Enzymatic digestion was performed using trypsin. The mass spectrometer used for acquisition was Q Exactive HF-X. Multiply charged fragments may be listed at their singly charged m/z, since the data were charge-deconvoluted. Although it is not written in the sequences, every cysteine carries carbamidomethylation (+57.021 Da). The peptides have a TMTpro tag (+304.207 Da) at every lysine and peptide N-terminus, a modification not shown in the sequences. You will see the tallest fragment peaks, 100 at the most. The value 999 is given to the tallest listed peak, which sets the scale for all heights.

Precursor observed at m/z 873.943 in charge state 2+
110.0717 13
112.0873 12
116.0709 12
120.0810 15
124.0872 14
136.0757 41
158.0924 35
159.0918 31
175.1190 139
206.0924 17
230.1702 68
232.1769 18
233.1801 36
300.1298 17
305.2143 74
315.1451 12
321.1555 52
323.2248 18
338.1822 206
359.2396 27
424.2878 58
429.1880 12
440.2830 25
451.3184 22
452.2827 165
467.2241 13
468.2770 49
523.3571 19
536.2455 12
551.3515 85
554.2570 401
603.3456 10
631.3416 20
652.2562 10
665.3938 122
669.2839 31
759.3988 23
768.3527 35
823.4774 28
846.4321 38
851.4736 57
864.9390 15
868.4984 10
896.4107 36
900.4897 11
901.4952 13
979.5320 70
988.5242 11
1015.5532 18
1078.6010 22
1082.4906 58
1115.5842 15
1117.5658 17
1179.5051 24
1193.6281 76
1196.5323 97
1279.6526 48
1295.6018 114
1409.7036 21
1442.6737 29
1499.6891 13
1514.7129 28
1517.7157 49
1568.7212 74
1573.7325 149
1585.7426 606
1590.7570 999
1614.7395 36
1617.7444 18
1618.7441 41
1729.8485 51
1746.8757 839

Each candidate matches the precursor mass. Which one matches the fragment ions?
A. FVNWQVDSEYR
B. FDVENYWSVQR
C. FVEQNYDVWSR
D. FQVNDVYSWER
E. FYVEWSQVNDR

A. The counts of b and y ions that match are 18 for A, 4 for B, 5 for C, 3 for D and 3 for E.

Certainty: very strong
Matched peaks: parent = 1746.88, y4 = 554.26, y2 = 338.18, b1 = 452.28, y1 = 175.12, b3 = 665.39, y10 = 1295.60, y9 = 1196.53, b2 = 551.35, b7 = 1193.63, tag ion = 305.21, b5 = 979.53, a1 = 424.29, y8 = 1082.49, b4 = 851.47, y2-NH3 = 321.16, Y immonium = 136.08, y7 = 896.41, y1-NH3 = 158.09, y6 = 768.35, y5 = 669.28, W immonium = 159.09, a4 = 823.48, y9-NH3 = 1179.51, b6 = 1078.60, b9 = 1409.70, a2 = 523.36, F immonium = 120.08, parent-H2O^2+ = 864.94, y3 = 467.22, y4-H2O = 536.25, R-NH3 immonium = 112.09, int(NWQ) = 429.19, y5-NH3 = 652.26